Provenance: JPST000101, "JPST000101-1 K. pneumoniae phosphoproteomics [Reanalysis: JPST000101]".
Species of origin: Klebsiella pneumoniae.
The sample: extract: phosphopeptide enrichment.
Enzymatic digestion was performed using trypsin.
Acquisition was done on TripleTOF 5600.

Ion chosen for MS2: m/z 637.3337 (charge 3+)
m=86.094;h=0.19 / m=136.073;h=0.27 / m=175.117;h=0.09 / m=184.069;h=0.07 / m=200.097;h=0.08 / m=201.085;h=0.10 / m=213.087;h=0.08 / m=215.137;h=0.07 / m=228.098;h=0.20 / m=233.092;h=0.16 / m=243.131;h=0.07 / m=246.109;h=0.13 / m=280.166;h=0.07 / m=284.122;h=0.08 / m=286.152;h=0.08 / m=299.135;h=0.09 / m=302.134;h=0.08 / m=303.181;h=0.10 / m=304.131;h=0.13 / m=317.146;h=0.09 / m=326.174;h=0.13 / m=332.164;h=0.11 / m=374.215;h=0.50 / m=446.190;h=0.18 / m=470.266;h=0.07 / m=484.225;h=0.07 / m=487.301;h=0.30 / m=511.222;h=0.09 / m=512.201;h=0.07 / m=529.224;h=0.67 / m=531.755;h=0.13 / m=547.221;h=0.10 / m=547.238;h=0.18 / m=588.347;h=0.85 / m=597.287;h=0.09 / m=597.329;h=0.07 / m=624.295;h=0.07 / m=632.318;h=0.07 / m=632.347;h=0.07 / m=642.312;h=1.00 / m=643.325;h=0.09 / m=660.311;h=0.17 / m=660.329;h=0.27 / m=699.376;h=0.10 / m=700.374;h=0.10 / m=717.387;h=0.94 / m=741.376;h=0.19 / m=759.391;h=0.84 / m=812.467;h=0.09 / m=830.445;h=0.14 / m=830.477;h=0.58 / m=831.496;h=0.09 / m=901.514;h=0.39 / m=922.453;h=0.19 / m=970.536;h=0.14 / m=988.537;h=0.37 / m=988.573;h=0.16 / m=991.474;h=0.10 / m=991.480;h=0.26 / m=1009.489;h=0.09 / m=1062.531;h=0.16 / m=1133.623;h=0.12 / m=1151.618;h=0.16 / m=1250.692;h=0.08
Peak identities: 86.09 is imm L/I | 175.12 is y1 | 228.10 is b2-H2O | 246.11 is b2 | 286.15 is y2-NH3 | 299.14 is b3-H2O | 302.13 is TAE internal | 303.18 is y2 | 317.15 is b3 | 374.22 is y3 | 446.19 is b4 | 470.27 is y4-NH3 | 487.30 is y4 | 529.22 is b5-H2O | 547.24 is b5 | 588.35 is y5 | 642.31 is b6-H2O | 660.33 is b6 | 699.38 is y6-H2O | 700.37 is y6-NH3 | 717.39 is y6 | 741.38 is b7-H2O | 759.39 is b7 | 812.47 is y7-H2O | 830.48 is y7 | 901.51 is y8 | 922.45 is b8 | 970.54 is y9-H2O | 988.54 is y9 | 991.47 is b9-H2O | 1009.49 is b9 | 1062.53 is b10-H2O | 1151.62 is y10 | 1250.69 is y11
Best hit: (+57.02)-STAETIVYSALETLAQR
Confidence: likely